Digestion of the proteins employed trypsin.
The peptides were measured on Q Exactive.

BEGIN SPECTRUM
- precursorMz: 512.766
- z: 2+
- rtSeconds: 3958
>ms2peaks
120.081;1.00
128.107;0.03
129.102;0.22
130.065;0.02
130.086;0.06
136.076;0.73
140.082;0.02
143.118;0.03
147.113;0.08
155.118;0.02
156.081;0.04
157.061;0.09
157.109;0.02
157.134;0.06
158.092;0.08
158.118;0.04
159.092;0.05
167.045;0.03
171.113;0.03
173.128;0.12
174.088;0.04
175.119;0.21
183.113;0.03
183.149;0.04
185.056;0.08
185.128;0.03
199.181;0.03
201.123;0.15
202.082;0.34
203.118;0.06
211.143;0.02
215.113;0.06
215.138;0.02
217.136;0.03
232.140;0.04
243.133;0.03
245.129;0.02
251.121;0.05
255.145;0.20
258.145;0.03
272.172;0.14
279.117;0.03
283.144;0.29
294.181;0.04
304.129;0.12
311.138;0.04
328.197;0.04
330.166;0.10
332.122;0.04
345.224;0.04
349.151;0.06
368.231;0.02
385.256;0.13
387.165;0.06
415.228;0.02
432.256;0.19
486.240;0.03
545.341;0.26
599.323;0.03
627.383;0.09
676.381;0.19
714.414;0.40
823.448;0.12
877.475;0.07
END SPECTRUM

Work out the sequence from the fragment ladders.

Since the precursor at m/z 512.766 has charge 2+, its neutral mass is 1023.517 Da.

y ladder, read from the C-terminal end, beginning with water plus a proton (19.018):
y1 175.119: +156.101 = R
y2 232.140: +57.021 = G
y3 345.224: +113.084 = L/I
y4 432.256: +87.032 = S
y5 545.341: +113.085 = L/I
y6 676.381: +131.040 = M
y7 823.448: +147.067 = F
Difference between MH+ and the last y ion: 201.08 = perhaps N + S (order unknown)

b ions: N-terminus first, starting mass one proton (1.007):
b2 202.082: +201.075 = perhaps N + S (order unknown)
b3 349.151: +147.069 = F

Together the steps give (201.075 Da)FMLSLGR, with each open stretch written as its mass. I and L are not distinguished.

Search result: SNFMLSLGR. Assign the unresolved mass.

201.075 Da is SN, whose residues add up to 201.075.
The peptide's calculated mass is 1023.517 Da.

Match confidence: near certain, 99%
Ion assignments: imm F at 120.081, b2 at 202.082, y5 at 545.341, y1 at 175.119, y6 at 676.381, y4 at 432.256, internal LS at 201.123, internal LS-CO at 173.128, y7 at 823.448, y1-NH3 at 158.092, b2-NH3 at 185.056, b3 at 349.151, y2-NH3 at 215.113, internal FM-CO at 251.121, y2 at 232.140, a2 at 174.088, b3-NH3 at 332.122, y3 at 345.224, y3-NH3 at 328.197, internal ML-CO at 217.136, internal FM at 279.117, internal LG at 171.113, internal SLG at 258.145, internal LG-CO at 143.118, internal LS-H2O at 183.113, y1-H2O at 157.109, internal ML at 245.129, y4-NH3 at 415.228
Apparently also in the isolation window: FYSLEIPR, charge 2, m/z 512.78; its peaks: y2 at 272.172, b2 at 311.138, y3 at 385.256, y5 at 627.383, y6 at 714.414, y7 at 877.475